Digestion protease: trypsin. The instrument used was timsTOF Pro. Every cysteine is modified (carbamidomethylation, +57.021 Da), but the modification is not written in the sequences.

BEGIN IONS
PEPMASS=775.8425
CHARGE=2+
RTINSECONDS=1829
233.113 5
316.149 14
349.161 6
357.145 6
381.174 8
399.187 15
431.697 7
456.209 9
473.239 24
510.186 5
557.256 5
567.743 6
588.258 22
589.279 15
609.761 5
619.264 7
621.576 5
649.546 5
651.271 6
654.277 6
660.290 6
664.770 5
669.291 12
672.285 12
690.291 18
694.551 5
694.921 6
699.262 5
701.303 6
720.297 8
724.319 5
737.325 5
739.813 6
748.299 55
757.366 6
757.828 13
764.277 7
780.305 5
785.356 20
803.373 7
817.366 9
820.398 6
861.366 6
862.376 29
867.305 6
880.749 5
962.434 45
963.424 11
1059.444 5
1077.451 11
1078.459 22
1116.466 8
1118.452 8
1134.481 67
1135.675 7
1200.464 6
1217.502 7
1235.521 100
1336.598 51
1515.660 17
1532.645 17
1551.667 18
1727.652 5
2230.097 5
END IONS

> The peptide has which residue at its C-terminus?
Arginine (R).

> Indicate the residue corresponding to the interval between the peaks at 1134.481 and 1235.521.
For a gap of 101.040, the match is threonine (T), with residue mass 101.048.

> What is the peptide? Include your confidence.
DVTTGDTLCDPNSR, secure

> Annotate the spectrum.
- 1235.521: y(11)
- 1134.481: y(10)
- 748.299: y(6)
- 962.434: y(8)
- 473.239: y(4)
- 785.356: b(8)-H2O
- 690.291: b(7)
- 399.187: b(4)-H2O
- 316.149: b(3)
- 672.285: b(7)-H2O
- 1077.451: y(9)
- 456.209: b(5)-H2O
- 1116.466: y(10)-H2O
- 1217.502: y(11)-H2O
- 803.373: b(8)
- 567.743: y(10)^2
- 1059.444: y(9)-H2O
- 609.761: y(11)-NH3^2

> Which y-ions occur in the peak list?
y4, y6, y8, y9, y10 and y11.

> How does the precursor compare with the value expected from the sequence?
The calculated m/z comes out at 775.8412, for an error of +1.7 ppm.